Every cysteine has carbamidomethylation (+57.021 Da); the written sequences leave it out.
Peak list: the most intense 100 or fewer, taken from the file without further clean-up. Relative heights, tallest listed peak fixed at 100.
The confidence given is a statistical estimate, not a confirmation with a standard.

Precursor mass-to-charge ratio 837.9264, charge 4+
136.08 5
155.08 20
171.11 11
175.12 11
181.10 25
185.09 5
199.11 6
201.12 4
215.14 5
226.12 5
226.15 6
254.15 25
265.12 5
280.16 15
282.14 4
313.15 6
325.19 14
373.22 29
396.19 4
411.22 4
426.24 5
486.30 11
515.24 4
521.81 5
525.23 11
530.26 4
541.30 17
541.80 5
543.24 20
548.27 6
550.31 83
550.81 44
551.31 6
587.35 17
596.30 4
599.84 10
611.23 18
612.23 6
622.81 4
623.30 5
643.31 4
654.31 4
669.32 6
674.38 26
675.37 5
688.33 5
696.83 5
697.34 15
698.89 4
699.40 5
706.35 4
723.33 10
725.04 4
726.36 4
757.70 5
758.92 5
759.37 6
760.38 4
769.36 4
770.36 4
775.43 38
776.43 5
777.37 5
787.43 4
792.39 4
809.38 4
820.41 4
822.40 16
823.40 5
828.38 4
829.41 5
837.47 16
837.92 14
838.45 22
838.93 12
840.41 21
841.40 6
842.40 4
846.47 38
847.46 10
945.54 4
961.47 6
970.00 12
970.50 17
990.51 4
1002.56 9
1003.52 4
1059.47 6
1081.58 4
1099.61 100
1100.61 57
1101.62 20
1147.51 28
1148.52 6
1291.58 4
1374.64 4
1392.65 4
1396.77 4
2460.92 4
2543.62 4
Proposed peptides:
- YTSTLGTATTGGPTTPAGSTEPTVPGVATSTLPTR 90%
Chemical formula: C143H234N38O54
Cleavages seen: 15 of 34
Protein: Mucin-5B (MUC5B, Q9HC84)
Residues: 1662-1696
Annotation: y(11) at 1099.61, y(11)²⁺ at 550.31, y(11)+i at 1100.61, y(11)²⁺+i at 550.81, y(8) at 846.47, y(7) at 775.43, y(3) at 373.22, y(6) at 674.38, VPG internal at 254.15, PT-H2O internal at 181.10, PAGSTE internal at 543.24, y(11)+2i at 1101.62, GP internal at 155.08, y(5) at 587.35, y(11)-H2O²⁺ at 541.30, y(20)²⁺+i at 970.50, PGVA internal at 325.19, prec⁴⁺ at 837.92, y(20)²⁺ at 970.00, LG internal at 171.11, y(1) at 175.12, y(4) at 486.30, y(12)²⁺ at 599.84, y(10) at 1002.56, TGGP internal at 313.15, b(5)-H2O at 548.27, y(11)²⁺+2i at 551.31, PT internal at 199.11, b(2) at 265.12, b(8)-H2O at 777.37, y(11)-H2O²⁺+i at 541.80, immonium Y at 136.08, y(6)+i at 675.37, TL internal at 215.14, b(6) at 623.30, PAG internal at 226.12, b(15)-H2O at 1392.65, y(14) at 1396.77, y(9) at 945.54, y(14)²⁺ at 698.89, y(11)-H2O at 1081.58, b(7)-H2O at 706.35, TV internal at 201.12

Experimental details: The sample was obtained from Homo sapiens. Conditions of this sample: material: colorectal tissue, microdissected cells (FFPE); clinical group: adenoma. The protease used was trypsin. The peptide ions were fragmented by HCD.